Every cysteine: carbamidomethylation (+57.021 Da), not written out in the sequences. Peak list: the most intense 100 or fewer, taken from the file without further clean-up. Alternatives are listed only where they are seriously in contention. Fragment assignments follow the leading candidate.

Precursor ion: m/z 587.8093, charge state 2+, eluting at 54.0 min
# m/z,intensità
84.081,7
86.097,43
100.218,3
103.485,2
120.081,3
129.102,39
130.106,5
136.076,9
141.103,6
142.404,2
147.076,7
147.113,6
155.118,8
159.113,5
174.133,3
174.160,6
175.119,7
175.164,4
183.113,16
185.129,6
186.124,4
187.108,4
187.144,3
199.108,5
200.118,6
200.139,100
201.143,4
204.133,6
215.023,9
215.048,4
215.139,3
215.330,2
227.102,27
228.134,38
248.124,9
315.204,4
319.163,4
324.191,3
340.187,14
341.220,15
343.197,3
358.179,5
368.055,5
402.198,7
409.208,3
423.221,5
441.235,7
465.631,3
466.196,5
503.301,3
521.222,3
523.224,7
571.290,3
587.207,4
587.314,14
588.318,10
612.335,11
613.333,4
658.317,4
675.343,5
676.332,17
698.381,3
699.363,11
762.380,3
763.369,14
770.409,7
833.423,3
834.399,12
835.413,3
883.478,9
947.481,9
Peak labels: y1 +K 147.11; y2 +G 204.13; y3 +N(deam) 319.16; y4 +M(ox) 466.20; y6 +PI 676.33; y7 +S 763.37; y8 +A 834.40; y9 +L 947.48; b2 +NI 228.13; b3 +L 341.22; y1-H2O 129.10; y2-H2O 186.12; y2-NH3 187.11; y4-CH4SO 402.20; y6-CH4SO 612.34; y7-CH4SO 699.36; y8-CH4SO 770.41; b3-NH3 324.19; a2 200.14; int LA 185.13; int PIM(ox) 358.18; immonium K-NH3 84.08; immonium L/I 86.10; y1-H2O+i 130.11; a2+i 201.14; y6-CH4SO+i 613.33
Leading candidate: NILASPIM(ox)N(deam)GK (prob. 0.99)
Modifications: oxidation on M8 and deamidation on N9; Formula: C50H87N13O17S; Backbone bonds with an ion: 8 of 10; Measured neutral mass: 1173.604 Da

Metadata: Species in the dataset: Bos taurus and Mus musculus. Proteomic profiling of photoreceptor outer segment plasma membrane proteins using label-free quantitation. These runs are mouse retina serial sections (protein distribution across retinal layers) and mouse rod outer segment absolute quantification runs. Recorded for this sample: material: retina serial section; section number: 1. The digestion used trypsin. Fragmentation by HCD; spectra measured on Q Exactive HF.